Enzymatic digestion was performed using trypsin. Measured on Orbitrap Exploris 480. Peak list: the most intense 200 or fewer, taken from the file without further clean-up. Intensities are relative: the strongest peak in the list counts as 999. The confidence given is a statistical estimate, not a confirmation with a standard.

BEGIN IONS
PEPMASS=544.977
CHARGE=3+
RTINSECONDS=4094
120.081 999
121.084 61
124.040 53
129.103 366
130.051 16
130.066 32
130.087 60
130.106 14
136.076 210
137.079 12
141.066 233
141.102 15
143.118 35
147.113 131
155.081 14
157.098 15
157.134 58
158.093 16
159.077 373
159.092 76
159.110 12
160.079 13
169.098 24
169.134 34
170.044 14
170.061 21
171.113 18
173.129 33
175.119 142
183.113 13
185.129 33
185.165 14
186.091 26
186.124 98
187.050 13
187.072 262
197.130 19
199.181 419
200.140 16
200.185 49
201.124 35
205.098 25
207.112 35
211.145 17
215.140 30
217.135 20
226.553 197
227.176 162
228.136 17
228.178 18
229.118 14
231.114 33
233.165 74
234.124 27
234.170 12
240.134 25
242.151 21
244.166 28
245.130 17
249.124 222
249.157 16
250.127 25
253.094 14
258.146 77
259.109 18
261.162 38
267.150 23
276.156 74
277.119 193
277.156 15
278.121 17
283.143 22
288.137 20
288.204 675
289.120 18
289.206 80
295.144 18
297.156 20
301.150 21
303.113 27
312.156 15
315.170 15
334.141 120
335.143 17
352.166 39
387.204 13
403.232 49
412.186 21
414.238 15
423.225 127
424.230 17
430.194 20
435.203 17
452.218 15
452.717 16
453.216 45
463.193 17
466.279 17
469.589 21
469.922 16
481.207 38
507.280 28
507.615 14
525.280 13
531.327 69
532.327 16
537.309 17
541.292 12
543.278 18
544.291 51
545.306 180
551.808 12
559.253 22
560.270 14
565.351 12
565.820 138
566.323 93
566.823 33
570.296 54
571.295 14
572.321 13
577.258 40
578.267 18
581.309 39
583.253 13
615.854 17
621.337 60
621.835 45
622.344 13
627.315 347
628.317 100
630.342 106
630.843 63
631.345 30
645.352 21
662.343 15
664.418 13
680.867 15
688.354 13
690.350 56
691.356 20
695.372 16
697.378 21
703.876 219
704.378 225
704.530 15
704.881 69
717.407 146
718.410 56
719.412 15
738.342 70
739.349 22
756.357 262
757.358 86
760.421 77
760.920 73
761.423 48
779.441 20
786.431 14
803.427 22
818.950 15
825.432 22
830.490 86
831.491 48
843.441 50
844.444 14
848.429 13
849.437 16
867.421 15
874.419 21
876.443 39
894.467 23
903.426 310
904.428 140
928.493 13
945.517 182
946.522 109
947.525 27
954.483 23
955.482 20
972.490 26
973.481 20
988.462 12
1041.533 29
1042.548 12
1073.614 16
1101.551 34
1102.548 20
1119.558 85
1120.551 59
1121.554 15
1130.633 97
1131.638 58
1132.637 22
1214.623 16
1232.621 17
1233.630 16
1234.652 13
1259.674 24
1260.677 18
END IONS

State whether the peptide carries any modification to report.
No reportable modification.

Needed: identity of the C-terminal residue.
R, that is, arginine.

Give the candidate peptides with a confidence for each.
- ILFEGKDIWKDIR: high, 99%

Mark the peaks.
120.081 (imm(F)) | 121.084 (imm(F) isotope) | 158.093 (y1-NH3) | 159.092 (imm(W)) | 175.119 (y1) | 199.181 (a2) | 200.185 (a2 isotope) | 227.176 (b2) | 228.178 (b2 isotope) | 288.204 (y2) | 289.206 (y2 isotope) | 301.150 (int(GKD)) | 403.232 (y3) | 414.238 (int(GKDI)) | 430.194 (int(EGKD)) | 469.589 (y11³⁺) | 469.922 (y11³⁺ isotope) | 507.280 (y12³⁺) | 507.615 (y12³⁺ isotope) | 531.327 (y4) | 532.327 (y4 isotope) | 537.309 (y8²⁺) | 565.820 (y9²⁺) | 566.323 (y9²⁺ isotope) | 566.823 (y9²⁺ 2nd isotope) | 615.854 (b10²⁺) | 621.337 (y10-H2O²⁺) | 621.835 (y10-H2O²⁺ isotope) | 630.342 (y10²⁺) | 630.843 (y10²⁺ isotope) | 631.345 (y10²⁺ 2nd isotope) | 703.876 (y11²⁺) | 704.378 (y11²⁺ isotope) | 704.881 (y11²⁺ 2nd isotope) | 717.407 (y5) | 718.410 (y5 isotope) | 719.412 (y5 2nd isotope) | 760.421 (y12²⁺) | 760.920 (y12²⁺ isotope) | 761.423 (y12²⁺ 2nd isotope) | 803.427 (b7) | 830.490 (y6) | 831.491 (y6 isotope) | 928.493 (y7-NH3) | 945.517 (y7) | 946.522 (y7 isotope) | 947.525 (y7 2nd isotope) | 1073.614 (y8) | 1130.633 (y9) | 1131.638 (y9 isotope) | 1132.637 (y9 2nd isotope) | 1259.674 (y10) | 1260.677 (y10 isotope)
Probably mixed in: GEFEGFFEK, charge 2, m/z 545.25; its peaks: 147.113 (y1) | 187.072 (b2) | 276.156 (y2) | 334.141 (b3) | 423.225 (y3) | 570.296 (y4) | 627.315 (y5) | 756.357 (y6) | 903.426 (y7)